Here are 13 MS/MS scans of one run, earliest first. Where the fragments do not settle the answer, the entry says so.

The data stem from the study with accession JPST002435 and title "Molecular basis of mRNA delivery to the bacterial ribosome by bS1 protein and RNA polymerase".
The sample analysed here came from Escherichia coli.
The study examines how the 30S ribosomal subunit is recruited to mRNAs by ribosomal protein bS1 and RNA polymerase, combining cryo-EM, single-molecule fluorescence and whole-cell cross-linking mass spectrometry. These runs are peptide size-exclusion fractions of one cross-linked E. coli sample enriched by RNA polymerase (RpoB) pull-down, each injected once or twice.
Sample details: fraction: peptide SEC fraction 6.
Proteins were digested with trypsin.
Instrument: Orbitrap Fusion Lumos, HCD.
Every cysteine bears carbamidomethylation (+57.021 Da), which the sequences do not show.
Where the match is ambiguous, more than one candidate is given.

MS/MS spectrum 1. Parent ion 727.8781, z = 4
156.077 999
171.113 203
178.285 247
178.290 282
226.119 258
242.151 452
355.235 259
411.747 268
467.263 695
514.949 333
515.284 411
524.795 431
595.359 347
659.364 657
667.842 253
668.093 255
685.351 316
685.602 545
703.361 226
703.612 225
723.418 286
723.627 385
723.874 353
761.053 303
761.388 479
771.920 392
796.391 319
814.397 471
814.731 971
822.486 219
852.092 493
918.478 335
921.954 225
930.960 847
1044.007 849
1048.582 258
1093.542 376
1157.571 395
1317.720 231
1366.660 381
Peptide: VAALLCHDTFTHPQPTAPEVQKPTLH - 0.99
Bond coverage: 13 of 25 | Protein match: UPF0149 protein YgfB (ygfB, P0A8C6) | Position in protein: 167-192 | Species: Escherichia coli
Annotation: y1 at 156.08, b2 at 171.11, internal PQ at 226.12, b3 at 242.15, b4 at 355.24, y7++ at 411.75, y4 at 467.26, y14+++ at 514.95, y14+++ 13C at 515.28, y9++ at 524.80, y5 at 595.36, y12++ at 659.36, y24++++ at 685.35, y24++++ 13C at 685.60, y6 at 723.42, prec-NH3++++ at 723.63, prec-NH3++++ 13C at 723.87, y20+++ at 761.05, y20+++ 13C at 761.39, y14++ at 771.92, b14++ at 796.39, y21+++ at 814.40, y21+++ 13C at 814.73, y7 at 822.49, y22+++ at 852.09, b25+++ at 918.48, b17-H2O++ at 921.95, b17++ at 930.96, b19++ at 1044.01, y9 at 1048.58, b20++ at 1093.54, b21++ at 1157.57, y12 at 1317.72, b12 at 1366.66

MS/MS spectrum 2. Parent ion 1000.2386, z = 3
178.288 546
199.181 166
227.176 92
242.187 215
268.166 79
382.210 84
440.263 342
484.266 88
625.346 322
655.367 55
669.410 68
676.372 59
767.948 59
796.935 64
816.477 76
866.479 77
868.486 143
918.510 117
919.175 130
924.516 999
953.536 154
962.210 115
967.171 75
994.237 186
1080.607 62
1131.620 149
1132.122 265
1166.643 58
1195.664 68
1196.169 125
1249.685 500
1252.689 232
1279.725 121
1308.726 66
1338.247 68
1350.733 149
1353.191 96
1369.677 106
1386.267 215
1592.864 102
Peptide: ILPAVNKGDALTLVELTPAQHFTKPPAR picked at isotope +1 - 0.90
Bond coverage: 13 of 27
Annotation: a2 at 199.18, b2 at 227.18, internal PAV at 268.17, internal PAVN at 382.21, y4 at 440.26, y11++ at 625.35, y6 at 669.41, b15++ at 767.95, y14++ at 796.94, y7 at 816.48, y26+++ at 924.52, y8 at 953.54, y27+++ at 962.21, prec-NH3+++ at 994.24, y21++ at 1131.62, y21++ 13C at 1132.12, y22++ at 1195.66, y22++ 13C at 1196.17, y11 at 1249.69, y23++ at 1252.69, b24++ at 1279.73, y12 at 1350.73, y26++ at 1386.27, y14 at 1592.86

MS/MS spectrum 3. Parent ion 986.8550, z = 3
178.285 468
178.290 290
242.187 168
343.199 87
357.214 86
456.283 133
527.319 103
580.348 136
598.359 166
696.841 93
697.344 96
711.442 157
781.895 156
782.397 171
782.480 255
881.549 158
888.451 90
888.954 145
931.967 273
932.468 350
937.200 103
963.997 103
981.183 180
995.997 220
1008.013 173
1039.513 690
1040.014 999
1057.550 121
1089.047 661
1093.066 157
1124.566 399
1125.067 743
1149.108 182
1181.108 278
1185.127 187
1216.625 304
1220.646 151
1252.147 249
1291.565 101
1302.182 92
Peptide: LATAVAALAVSQSNVGITDRPQLAAM[Oxidation]M[Oxidation]AR - 0.90
Bond coverage: 12 of 28 | Protein match: 1-phosphofructokinase (fruK, P0AEX1) | Position in protein: 277-305 | Species: Escherichia coli
Annotation: internal ATAV at 343.20, b4 at 357.21, b5 at 456.28, b6 at 527.32, b7-H2O at 580.35, b7 at 598.36, y12++ at 696.84, y12++ 13C at 697.34, b8 at 711.44, y14++ at 781.90, y14++ 13C at 782.40, b9 at 782.48, b10 at 881.55, y16++ at 888.45, y16++ 13C at 888.95, y17++ at 931.97, y17++ 13C at 932.47, y18-CH4SO++ at 964.00, prec-NH3+++ at 981.18, y18++ at 996.00, y19++ at 1039.51, y19++ 13C at 1040.01, y20++ at 1089.05, y21++ at 1124.57, y21++ 13C at 1125.07, y22-CH4SO++ at 1149.11, y22++ at 1181.11, y23++ at 1216.63, y24++ at 1252.15

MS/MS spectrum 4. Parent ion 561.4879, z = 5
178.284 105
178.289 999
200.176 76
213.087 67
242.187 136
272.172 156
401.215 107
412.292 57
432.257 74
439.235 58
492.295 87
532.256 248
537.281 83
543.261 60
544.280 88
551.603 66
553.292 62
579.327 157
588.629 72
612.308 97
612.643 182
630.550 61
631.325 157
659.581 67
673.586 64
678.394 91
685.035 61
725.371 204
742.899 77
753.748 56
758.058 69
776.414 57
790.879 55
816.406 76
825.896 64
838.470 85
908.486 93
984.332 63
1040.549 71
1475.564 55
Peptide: LGLKVPDDMAIAGFHGHDIGQVMEPR - 0.90
Bond coverage: 10 of 25 | Protein match: HTH-type transcriptional regulator GntR (gntR, P0ACP5) | Position in protein: 261-286 | Species: Escherichia coli
Annotation: y2 at 272.17, y3 at 401.22, b4 at 412.29, y4 at 532.26, y16+++ at 588.63, y17+++ at 612.31, y17+++ 13C at 612.64, y5 at 631.33, b22+++ at 758.06, y7 at 816.41, y15++ at 825.90, b8 at 838.47, b10 at 1040.55

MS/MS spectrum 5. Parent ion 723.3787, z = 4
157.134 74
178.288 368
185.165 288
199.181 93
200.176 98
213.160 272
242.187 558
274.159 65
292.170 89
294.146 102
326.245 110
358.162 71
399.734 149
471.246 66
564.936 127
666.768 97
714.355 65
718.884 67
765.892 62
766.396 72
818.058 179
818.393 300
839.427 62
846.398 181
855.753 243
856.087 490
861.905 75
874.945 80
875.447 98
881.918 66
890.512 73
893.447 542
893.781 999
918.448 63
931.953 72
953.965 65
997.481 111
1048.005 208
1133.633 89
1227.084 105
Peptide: VLLLDEITSALDESNKHNVNEMIHR - 0.90
Bond coverage: 8 of 24 | Protein match: Probable iron export ATP-binding protein FetA (fetA, P77279) | Position in protein: 158-182 | Species: Escherichia coli
Annotation: a2 at 185.17, b2 at 213.16, b3 at 326.25, internal LDE at 358.16, internal LLDE at 471.25, y21+++ at 818.06, y21+++ 13C at 818.39, y22+++ at 855.75, y22+++ 13C at 856.09, y14++ at 861.91, y23+++ at 893.45, y23+++ 13C at 893.78, y15++ at 918.45, y16++ at 953.97, y17++ at 997.48, y18++ at 1048.01

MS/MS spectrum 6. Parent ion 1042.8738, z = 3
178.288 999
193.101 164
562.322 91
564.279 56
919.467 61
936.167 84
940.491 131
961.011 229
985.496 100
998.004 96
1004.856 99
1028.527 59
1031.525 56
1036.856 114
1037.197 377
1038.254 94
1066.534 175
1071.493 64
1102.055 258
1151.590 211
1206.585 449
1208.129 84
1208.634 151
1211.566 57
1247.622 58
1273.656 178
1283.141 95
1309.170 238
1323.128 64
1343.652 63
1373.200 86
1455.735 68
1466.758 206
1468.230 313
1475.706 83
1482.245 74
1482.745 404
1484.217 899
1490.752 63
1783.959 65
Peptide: NGPLQAMLVAHDGPVLGLHPMFGPDSGSLAK - 0.90
Bond coverage: 14 of 30 | Protein match: T-protein (tyrA, P07023) | Position in protein: 179-209 | Species: Escherichia coli
Annotation: y6 at 562.32, b6-NH3 at 564.28, y19++ at 940.49, b19++ at 961.01, y20++ at 998.00, y30+++ at 1004.86, prec-NH3+++ at 1037.20, y21++ at 1066.53, y22++ at 1102.06, y23++ at 1151.59, y12 at 1206.59, y24++ at 1208.13, y24++ 13C at 1208.63, b12 at 1247.62, y25++ at 1273.66, b25++ at 1283.14, y26++ at 1309.17, y13 at 1343.65, y27++ at 1373.20, b30-NH3++ at 1482.25, b15-H2O at 1482.75, b30++ at 1490.75, b18 at 1783.96

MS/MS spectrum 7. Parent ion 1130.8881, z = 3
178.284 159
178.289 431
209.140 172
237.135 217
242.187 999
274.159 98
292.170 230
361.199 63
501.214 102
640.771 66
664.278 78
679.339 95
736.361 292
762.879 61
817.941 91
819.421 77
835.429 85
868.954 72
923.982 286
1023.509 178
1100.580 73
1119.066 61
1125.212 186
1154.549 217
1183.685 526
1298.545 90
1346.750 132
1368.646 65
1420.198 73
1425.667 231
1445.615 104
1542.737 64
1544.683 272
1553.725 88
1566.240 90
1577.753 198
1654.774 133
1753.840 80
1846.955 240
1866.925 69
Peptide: HVANMENANSTEFVPDCKYPVVALITEWR - 0.90
Bond coverage: 8 of 28 | Protein match: CTP synthase (pyrG, P0A7E7) | Position in protein: 392-420 | Species: Escherichia coli
Annotation: a2 at 209.14, b2 at 237.14, y2 at 361.20, internal PDCK at 501.21, b12-H2O++ at 640.77, internal PDCKY at 664.28, y13++ at 817.94, y15++ at 923.98, prec-NH3+++ at 1125.21, y10 at 1183.69, b12 at 1298.55, y11 at 1346.75, b13 at 1445.62, b14 at 1544.68, y27++ at 1577.75, y15 at 1846.96

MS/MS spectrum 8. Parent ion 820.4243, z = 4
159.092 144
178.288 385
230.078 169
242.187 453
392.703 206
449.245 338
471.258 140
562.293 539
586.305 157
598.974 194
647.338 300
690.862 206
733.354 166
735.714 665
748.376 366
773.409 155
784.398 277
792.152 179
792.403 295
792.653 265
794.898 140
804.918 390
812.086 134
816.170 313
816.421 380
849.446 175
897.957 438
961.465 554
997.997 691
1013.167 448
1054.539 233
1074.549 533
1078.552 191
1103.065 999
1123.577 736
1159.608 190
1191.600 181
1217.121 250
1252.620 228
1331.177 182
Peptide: LKNDFDLDLPIAEWLDKEPELHEETLR - 0.99
Bond coverage: 19 of 26 | Protein match: Protein translocase subunit SecA (secA, Q8X996) | Position in protein: 710-736 | Species: Escherichia coli
Annotation: Imm-W at 159.09, internal ND at 230.08, b2 at 242.19, y6++ at 392.70, y7++ at 449.25, b4 at 471.26, y9++ at 562.29, b10++ at 586.31, y14+++ at 598.97, y5 at 647.34, y11++ at 690.86, b6 at 733.35, y18+++ at 735.71, y12++ at 748.38, y19+++ at 773.41, y6 at 784.40, y26++++ at 792.15, y26++++ 13C at 792.40, y26++++ 13C2 at 792.65, y13++ at 804.92, prec-NH3++++ at 816.17, prec-NH3++++ 13C at 816.42, y21+++ at 849.45, y14++ at 897.96, b8 at 961.47, y16++ at 998.00, y25+++ at 1013.17, y17++ at 1054.54, b9 at 1074.55, b18++ at 1078.55, y18++ at 1103.07, y9 at 1123.58, y19++ at 1159.61, b20++ at 1191.60, y20++ at 1217.12, y10 at 1252.62, y22++ at 1331.18

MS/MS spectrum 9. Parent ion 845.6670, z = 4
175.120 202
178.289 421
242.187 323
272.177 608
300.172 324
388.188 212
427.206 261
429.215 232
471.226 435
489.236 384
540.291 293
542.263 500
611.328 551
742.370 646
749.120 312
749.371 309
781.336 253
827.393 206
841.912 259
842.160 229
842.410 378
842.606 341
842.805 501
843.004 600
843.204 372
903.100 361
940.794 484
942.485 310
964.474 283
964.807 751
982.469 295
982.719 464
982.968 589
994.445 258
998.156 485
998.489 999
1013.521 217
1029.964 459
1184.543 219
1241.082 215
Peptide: [Gln->pyro-Glu]-QYITALNIIHYMHDKYSYEASLMALHDR - 0.90
Bond coverage: 13 of 27 | Protein match: Formate acetyltransferase 1 (pflB, P09373) | Position in protein: 490-517 | Species: Escherichia coli
Annotation: y1 at 175.12, b3 at 388.19, y3 at 427.21, b4-H2O at 471.23, b4 at 489.24, y4 at 540.29, b5-H2O at 542.26, y5 at 611.33, y6 at 742.37, y20+++ at 827.39, y14++ at 842.41, y22+++ at 903.10, y23+++ at 940.79, y8 at 942.49, y24+++ at 964.47, y24+++ 13C at 964.81, y25+++ at 998.16, y25+++ 13C at 998.49, y9 at 1013.52

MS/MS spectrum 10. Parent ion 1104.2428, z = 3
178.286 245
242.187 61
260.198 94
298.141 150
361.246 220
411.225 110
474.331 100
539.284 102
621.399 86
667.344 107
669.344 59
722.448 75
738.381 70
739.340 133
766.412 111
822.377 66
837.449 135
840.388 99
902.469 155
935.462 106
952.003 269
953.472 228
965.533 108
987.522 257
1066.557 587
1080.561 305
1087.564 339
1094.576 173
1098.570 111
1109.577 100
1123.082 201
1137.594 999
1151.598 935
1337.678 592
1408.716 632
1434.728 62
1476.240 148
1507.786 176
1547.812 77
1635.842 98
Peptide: AHQSSDITLLAPAELQQVAWGENETFLTLK - 0.99
Bond coverage: 19 of 29 | Protein match: 2-octaprenylphenol hydroxylase (ubiI, P25535) | Position in protein: 121-150 | Species: Escherichia coli
Annotation: y2-H2O at 242.19, y2 at 260.20, internal PAE at 298.14, y3 at 361.25, internal PAEL at 411.23, y4 at 474.33, y9-NH3++ at 539.28, y5 at 621.40, internal PAELQQ at 667.34, y11++ at 669.34, y6 at 722.45, b7 at 739.34, b8-H2O at 822.38, b8 at 840.39, b17++ at 902.47, b9-H2O at 935.46, b18++ at 952.00, b9 at 953.47, y8 at 965.53, b19++ at 987.52, b10 at 1066.56, b20++ at 1080.56, y19++ at 1087.56, y9 at 1094.58, prec-NH3+++ at 1098.57, y20++ at 1123.08, b11 at 1137.59, y10 at 1151.60, y11 at 1337.68, y12 at 1408.72, b14 at 1434.73, y13 at 1507.79, b15 at 1547.81, y14 at 1635.84

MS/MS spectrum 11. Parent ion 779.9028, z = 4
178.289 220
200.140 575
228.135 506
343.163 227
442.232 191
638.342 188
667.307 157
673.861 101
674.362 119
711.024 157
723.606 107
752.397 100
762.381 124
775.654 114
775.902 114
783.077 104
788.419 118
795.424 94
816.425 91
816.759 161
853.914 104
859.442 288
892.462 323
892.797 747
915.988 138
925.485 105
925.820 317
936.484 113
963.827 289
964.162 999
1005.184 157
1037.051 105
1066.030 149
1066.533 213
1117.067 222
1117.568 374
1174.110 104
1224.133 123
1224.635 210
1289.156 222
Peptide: NLDVVETICELLEELAPNKPHGVAHYR - 0.90
Bond coverage: 11 of 26 | Protein match: dTDP-glucose 4,6-dehydratase 2 (rffG, P27830) | Position in protein: 259-285 | Species: Escherichia coli
Annotation: a2 at 200.14, b2 at 228.14, b3 at 343.16, b4 at 442.23, y11++ at 638.34, y12++ at 673.86, y12++ 13C at 674.36, prec-NH3++++ at 775.65, prec-NH3++++ 13C at 775.90, y21+++ at 816.43, y21+++ 13C at 816.76, y15++ at 859.44, y23+++ at 892.46, y23+++ 13C at 892.80, y16++ at 915.99, y24+++ at 925.49, y24+++ 13C at 925.82, y8 at 936.48, y25+++ at 963.83, y18++ at 1037.05, y19++ at 1117.07, y19++ 13C at 1117.57, y21++ at 1224.13, y21++ 13C at 1224.64

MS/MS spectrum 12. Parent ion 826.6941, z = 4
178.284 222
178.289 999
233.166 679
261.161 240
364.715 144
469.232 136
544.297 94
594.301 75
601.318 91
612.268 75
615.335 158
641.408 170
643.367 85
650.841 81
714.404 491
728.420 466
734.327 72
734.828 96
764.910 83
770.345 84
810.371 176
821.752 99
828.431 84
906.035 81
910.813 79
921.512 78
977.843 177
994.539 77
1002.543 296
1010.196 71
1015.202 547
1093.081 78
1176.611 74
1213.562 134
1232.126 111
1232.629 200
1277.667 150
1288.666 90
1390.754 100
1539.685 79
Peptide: FILSNGHASM[Oxidation]LLYSLLHLTGYDLPLEELK - 0.90
Bond coverage: 9 of 28 | Protein match: Transketolase 2 (tktB, P33570) | Position in protein: 59-87 | Species: Escherichia coli
Annotation: a2 at 233.17, b2 at 261.16, y6++ at 364.72, internal PLEE at 469.23, b11++ at 594.30, b12++ at 650.84, y6 at 728.42, b22+++ at 821.75, y17++ at 1002.54, y27+++ at 1015.20, b20++ at 1093.08, y10 at 1176.61, b22++ at 1232.13, b22++ 13C at 1232.63, y11 at 1277.67, b23++ at 1288.67, y12 at 1390.75

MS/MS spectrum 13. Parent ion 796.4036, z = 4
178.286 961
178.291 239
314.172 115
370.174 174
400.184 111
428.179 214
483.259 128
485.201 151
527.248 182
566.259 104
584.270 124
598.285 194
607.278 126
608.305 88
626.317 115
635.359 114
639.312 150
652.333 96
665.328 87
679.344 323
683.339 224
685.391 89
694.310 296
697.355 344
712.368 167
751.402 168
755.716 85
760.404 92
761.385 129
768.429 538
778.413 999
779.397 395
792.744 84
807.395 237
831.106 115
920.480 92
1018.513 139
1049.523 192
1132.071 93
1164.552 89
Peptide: SITKDQIIEAVAAM[Oxidation]SVM[Oxidation]DVVELISAMEEK - 0.60
Annotation: internal IEA at 314.17, y5 at 607.28, b12++ at 635.36, y6 at 694.31, b7-H2O at 768.43, b15-NH3++ at 779.40, y7 at 807.40, y8 at 920.48, y9 at 1049.52, b21++ at 1132.07